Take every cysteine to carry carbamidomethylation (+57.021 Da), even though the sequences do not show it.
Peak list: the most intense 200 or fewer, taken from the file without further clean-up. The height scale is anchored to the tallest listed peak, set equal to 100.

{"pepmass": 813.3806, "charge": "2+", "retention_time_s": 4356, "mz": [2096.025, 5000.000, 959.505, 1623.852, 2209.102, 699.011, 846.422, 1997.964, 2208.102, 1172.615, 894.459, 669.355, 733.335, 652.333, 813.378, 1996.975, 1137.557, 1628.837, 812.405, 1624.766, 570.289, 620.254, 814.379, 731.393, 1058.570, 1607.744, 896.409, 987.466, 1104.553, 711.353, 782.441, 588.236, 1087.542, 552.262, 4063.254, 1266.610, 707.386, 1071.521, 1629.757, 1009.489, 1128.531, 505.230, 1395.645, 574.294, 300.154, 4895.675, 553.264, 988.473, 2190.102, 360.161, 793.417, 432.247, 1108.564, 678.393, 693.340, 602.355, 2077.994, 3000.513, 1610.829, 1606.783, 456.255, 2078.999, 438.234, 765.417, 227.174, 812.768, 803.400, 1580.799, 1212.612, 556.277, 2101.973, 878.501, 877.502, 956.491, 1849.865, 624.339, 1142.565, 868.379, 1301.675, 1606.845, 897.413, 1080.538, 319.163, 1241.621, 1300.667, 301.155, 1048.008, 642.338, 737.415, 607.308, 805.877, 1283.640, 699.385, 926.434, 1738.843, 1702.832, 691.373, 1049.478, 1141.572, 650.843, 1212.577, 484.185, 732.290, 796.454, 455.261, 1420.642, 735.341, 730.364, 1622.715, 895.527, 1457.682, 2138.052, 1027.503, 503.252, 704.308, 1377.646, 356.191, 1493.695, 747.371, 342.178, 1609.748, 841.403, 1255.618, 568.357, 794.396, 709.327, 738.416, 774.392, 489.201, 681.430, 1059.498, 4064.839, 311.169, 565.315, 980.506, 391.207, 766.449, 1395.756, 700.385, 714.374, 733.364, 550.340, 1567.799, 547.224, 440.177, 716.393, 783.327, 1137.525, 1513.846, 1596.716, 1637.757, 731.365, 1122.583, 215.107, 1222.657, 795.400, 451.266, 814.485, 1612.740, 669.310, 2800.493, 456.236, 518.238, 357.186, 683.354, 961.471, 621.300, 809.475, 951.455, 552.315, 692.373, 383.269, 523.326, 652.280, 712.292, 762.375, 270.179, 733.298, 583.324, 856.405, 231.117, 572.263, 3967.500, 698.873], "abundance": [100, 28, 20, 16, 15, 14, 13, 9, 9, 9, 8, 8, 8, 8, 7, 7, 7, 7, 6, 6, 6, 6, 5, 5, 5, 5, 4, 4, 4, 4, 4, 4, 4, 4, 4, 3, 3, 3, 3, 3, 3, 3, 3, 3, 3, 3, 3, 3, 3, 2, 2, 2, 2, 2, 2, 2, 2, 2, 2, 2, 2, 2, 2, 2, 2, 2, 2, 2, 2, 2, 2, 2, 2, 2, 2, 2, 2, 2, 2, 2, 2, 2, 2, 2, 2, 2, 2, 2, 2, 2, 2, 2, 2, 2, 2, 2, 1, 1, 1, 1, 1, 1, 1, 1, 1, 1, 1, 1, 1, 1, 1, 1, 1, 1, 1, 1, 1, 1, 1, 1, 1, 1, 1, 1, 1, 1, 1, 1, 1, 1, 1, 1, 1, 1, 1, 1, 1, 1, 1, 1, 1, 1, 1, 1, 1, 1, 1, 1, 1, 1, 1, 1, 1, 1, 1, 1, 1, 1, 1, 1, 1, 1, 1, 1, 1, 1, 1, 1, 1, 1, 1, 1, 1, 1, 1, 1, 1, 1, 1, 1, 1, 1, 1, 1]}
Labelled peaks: 231.117 b2, 319.163 y3, 360.161 b3, 432.247 y4, 489.201 b4, 602.355 y6, 714.374 y7-NH3, 731.393 y7, 813.378 precursor(2+), 894.459 y8, 1080.538 y9, 1137.557 y10, 1266.610 y11, 1377.646 y12-H2O, 1395.645 y12
Ranking: {"MVEEGWYEGILDGK": "90%"}
Mods: none
Molecular formula: C73H108N16O24S
Calculated monoisotopic mass: 1624.7443 Da
Share of listed intensity explained: 8%
Bonds covered: 9 of 13
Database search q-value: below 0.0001
Precursor neutral mass: 1624.747 Da
Order not shown by the fragments: M1-V2, G9-I10, D12-K14
Likely also present: AVELAANYDGAVYIR, charge 2, m/z 812.93; its peaks: 300.154 b3, 451.266 y3, 550.340 y4, 669.355 b7, 678.393 y6, 793.417 y7, 956.491 y8, 1141.572 y10, 1212.612 y11

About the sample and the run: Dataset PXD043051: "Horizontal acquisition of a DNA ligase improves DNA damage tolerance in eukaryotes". Species of origin: Adineta vaga. Sample conditions: material: whole animal soluble protein extract. Digest: trypsin. Run on timsTOF Pro.